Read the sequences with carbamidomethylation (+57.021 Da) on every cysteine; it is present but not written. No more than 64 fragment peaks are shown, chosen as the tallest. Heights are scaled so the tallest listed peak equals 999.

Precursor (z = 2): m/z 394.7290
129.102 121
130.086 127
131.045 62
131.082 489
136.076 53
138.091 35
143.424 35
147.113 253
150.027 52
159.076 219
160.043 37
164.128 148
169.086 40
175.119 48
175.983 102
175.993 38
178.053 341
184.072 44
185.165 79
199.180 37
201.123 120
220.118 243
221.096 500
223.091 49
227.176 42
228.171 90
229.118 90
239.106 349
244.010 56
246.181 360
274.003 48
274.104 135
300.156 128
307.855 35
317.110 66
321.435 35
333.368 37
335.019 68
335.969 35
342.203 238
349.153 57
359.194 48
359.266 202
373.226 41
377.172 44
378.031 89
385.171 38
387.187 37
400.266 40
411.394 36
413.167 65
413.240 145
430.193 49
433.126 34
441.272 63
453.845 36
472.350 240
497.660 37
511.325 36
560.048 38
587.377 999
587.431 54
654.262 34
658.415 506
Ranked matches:
- [Carbamyl]-SADILVK (prob. 85%)
- something else (prob. 15%)
Modifications: carbamylation on the N-terminus
Chemical formula: C34H61N9O12
Error: -0.7 ppm
Explained intensity: 46%
From protein: DNA-directed RNA polymerase subunit alpha (rpoA, Q3ZZP6)
Location: 210-216
Organism: Dehalococcoides mccartyi
Precursor neutral mass: 787.443 Da
Residues whose order the peaks leave open: none
Ion assignments:
* 147.113 = y1+
* 246.181 = y2+
* 359.266 = y3+
* 472.350 = y4+
* 587.377 = y5+
* 658.415 = y6+
* 131.045 = b1+
* 317.110 = b3+
* 430.193 = b4+
* 129.102 = y1-H2O+
* 130.086 = y1-NH3+
* 228.171 = y2-H2O+
* 184.072 = b2-H2O+
* 300.156 = int ADI
* 342.203 = int DIL
* 413.240 = int ADIL
* 441.272 = int DILV

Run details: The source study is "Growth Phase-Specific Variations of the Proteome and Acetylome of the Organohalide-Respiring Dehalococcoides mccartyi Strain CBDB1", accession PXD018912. Species: Dehalococcoides mccartyi CBDB1. The study examines how the proteome and the lysine acetylome of the organohalide-respiring bacterium Dehalococcoides mccartyi strain CBDB1 change across growth phases when it grows on 1,2,3-trichlorobenzene. Triplicate cultures were harvested in exponential and stationary phase. A second experiment also covered the inoculum and a control culture without electron acceptor, alongside transcript quantification of reductive dehalogenase genes. Peptides were produced with trypsin as the protease.